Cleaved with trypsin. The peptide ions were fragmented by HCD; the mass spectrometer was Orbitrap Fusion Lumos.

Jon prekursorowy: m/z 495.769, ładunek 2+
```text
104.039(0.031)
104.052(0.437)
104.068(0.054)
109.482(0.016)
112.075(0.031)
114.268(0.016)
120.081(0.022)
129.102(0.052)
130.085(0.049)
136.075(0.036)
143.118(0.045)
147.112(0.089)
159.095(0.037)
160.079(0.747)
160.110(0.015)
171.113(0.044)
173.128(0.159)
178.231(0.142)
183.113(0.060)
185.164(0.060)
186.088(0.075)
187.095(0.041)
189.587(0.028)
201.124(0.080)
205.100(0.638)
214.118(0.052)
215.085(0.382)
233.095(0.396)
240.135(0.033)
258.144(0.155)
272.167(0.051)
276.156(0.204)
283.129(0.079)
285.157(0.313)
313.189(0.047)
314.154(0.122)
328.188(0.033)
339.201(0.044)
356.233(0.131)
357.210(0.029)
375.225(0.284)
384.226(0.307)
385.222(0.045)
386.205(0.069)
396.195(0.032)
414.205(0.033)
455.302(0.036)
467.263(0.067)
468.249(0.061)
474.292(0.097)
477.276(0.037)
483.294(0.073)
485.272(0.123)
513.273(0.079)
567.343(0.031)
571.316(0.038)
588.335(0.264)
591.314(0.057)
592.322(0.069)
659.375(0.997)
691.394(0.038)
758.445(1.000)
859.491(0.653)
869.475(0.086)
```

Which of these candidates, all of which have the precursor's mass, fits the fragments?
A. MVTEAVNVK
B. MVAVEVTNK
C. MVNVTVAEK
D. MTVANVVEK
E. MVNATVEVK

Candidate D. Tally of matched b and y ions: 3 for A, 2 for B, 3 for C, 9 for D and 4 for E.

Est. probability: 0.99
Fragment matches:
* 104.052 = immonium M
* 129.102 = y1-H2O
* 130.085 = y1-NH3
* 143.118 = internal-VA-CO
* 147.112 = y1
* 171.113 = internal-VA
* 173.128 = internal-TV-CO
* 183.113 = internal-TV-H2O
* 186.088 = internal-AN
* 201.124 = internal-TV
* 205.100 = a2
* 214.118 = internal-NV
* 215.085 = b2-H2O
* 233.095 = b2
* 258.144 = y2-H2O
* 276.156 = y2
* 285.157 = internal-VAN
* 313.189 = internal-NVV
* 314.154 = b3-H2O
* 328.188 = internal-VVE
* 357.210 = y3-H2O
* 375.225 = y3
* 384.226 = internal-VANV
* 386.205 = internal-TVAN
* 474.292 = y4
* 571.316 = y5-NH3
* 588.335 = y5
* 659.375 = y6
* 758.445 = y7
* 859.491 = y8